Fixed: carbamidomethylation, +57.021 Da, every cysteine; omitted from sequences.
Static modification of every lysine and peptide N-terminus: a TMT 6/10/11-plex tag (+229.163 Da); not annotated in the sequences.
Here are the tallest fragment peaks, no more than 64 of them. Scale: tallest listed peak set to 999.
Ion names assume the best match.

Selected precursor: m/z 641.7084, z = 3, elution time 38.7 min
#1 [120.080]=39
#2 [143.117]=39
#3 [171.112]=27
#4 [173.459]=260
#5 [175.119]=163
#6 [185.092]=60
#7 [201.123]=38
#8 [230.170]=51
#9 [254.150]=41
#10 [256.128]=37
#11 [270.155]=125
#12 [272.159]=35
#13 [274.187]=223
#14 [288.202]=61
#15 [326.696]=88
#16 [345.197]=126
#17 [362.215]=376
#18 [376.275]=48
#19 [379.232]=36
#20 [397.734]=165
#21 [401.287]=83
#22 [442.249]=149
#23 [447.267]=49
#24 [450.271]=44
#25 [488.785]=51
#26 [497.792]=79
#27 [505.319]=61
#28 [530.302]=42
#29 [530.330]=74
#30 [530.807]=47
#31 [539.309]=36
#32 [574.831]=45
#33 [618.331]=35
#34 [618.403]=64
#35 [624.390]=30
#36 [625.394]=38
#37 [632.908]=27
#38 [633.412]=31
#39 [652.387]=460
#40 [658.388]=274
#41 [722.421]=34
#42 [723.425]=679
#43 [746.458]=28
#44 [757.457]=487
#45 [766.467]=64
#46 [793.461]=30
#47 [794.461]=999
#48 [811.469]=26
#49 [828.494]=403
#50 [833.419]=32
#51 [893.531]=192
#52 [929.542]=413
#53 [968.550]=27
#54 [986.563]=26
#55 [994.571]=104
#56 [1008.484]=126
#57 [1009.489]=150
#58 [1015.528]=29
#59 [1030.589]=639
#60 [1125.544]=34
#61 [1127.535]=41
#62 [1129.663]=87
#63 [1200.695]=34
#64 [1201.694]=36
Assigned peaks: 143.117 -> internal AV-CO, 171.112 -> internal AV, 175.119 -> y1, 201.123 -> internal VT, 230.170 -> whole tag, 254.150 -> internal AVT-H2O, 272.159 -> internal AVT, 288.202 -> y2, 345.197 -> b1, 379.232 -> y6(2+), 401.287 -> y3, 442.249 -> b2, 450.271 -> internal PPLAA, 530.330 -> y4, 624.390 -> a4, 652.387 -> b4, 658.388 -> y5, 723.425 -> b5, 757.457 -> y6, 766.467 -> a6, 794.461 -> b6, 811.469 -> y7-NH3, 828.494 -> y7, 893.531 -> b7, 929.542 -> y8, 994.571 -> b8, 1030.589 -> y9, 1129.663 -> y10, 1200.695 -> y11, 1201.694 -> y11 isotope
Rank 1: DPPLAAVTTAVQELLR
Posterior probability: 99%
Mods: only the fixed ones; Elemental formula: C83[13C]4H148N21[15N]O26; Calculated mass: 1922.1040 Da; Mass error: -0.3 ppm; Protein's organism: Homo sapiens; Order not shown by the fragments: P3-L4

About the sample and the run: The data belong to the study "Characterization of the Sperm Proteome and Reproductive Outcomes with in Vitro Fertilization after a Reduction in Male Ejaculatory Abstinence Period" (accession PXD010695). The material is from Homo sapiens. Proteins were digested with trypsin. Which instrument and fragmentation? Orbitrap Fusion and HCD.